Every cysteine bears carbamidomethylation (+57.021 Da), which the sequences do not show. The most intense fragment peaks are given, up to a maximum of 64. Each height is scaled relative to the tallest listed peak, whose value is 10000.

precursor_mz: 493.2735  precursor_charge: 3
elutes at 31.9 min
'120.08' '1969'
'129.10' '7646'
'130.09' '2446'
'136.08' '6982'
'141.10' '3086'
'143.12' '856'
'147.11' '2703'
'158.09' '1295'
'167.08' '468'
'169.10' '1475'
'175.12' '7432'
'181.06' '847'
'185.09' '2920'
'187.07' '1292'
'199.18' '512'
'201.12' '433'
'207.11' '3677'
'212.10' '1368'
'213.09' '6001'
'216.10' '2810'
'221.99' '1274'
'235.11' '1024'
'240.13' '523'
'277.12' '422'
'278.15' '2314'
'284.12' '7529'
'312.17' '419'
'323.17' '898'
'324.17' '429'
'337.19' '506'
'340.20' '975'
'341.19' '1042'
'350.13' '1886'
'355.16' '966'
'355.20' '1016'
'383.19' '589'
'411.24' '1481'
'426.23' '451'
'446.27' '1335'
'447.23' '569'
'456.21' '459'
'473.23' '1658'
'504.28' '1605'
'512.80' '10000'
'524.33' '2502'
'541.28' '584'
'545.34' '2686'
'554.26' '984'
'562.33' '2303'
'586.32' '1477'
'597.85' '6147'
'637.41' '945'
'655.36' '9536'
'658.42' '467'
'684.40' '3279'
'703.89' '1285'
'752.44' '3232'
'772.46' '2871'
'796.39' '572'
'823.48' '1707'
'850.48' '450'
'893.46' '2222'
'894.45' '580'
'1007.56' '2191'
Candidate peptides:
* APDAVPSRPTTPLR, probability 0.99
PTMs: none | Formula: C64H108N20O20 | Error: -4.2 ppm | Explained intensity: 52% | Bonds covered: 7 of 13 | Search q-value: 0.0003 | Protein: PAS domain containing repressor 1 (Pasd1, J9JI72) | Position in protein: 466-479 | Organism: Mus musculus | Order not fixed by the main ion series: P6-R8, P9-L13
Matched peaks:
'120.08' '1969' "?"
'129.10' '7646' "?"
'130.09' '2446' "?"
'136.08' '6982' "?"
'141.10' '3086' "a_2"
'143.12' '856' "?"
'147.11' '2703' "?"
'158.09' '1295' "y_1-NH3"
'167.08' '468' "internal PS-H2O"
'169.10' '1475' "b_2"
'175.12' '7432' "y_1"
'181.06' '847' "?"
'185.09' '2920' "internal PS"
'187.07' '1292' "internal DA"
'199.18' '512' "?"
'201.12' '433' "?"
'207.11' '3677' "?"
'212.10' '1368' "?"
'213.09' '6001' "internal PD"
'216.10' '2810' "?"
'221.99' '1274' "?"
'235.11' '1024' "?"
'240.13' '523' "?"
'277.12' '422' "?"
'278.15' '2314' "?"
'284.12' '7529' "b_3"
'312.17' '419' "?"
'323.17' '898' "?"
'324.17' '429' "?"
'337.19' '506' "?"
'340.20' '975' "?"
'341.19' '1042' "internal PSR"
'350.13' '1886' "?"
'355.16' '966' "b_4"
'355.20' '1016' "internal AVPS"
'383.19' '589' "internal PDAV"
'411.24' '1481' "?"
'426.23' '451' "?"
'446.27' '1335' "?"
'447.23' '569' "?"
'456.21' '459' "?"
'473.23' '1658' "?"
'504.28' '1605' "y_9-NH3^2"
'512.80' '10000' "y_9^2"
'524.33' '2502' "?"
'541.28' '584' "?"
'545.34' '2686' "?"
'554.26' '984' "?"
'562.33' '2303' "y_10^2"
'586.32' '1477' "?"
'597.85' '6147' "y_11^2"
'637.41' '945' "?"
'655.36' '9536' "y_12^2"
'658.42' '467' "?"
'684.40' '3279' "y_6"
'703.89' '1285' "y_13^2"
'752.44' '3232' "?"
'772.46' '2871' "?"
'796.39' '572' "?"
'823.48' '1707' "y_7-NH3"
'850.48' '450' "?"
'893.46' '2222' "?"
'894.45' '580' "?"
'1007.56' '2191' "y_9-NH3"

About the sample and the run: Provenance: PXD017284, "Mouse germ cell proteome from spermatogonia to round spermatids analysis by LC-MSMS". Species sampled: Mus musculus. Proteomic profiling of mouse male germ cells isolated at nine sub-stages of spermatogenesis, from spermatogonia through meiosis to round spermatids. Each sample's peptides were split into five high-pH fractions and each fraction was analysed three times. The sample: material: male germ cells; fraction: fraction 3. Enzymatic digestion was performed using trypsin. The peptide ions were fragmented by HCD; the mass spectrometer was Q Exactive HF.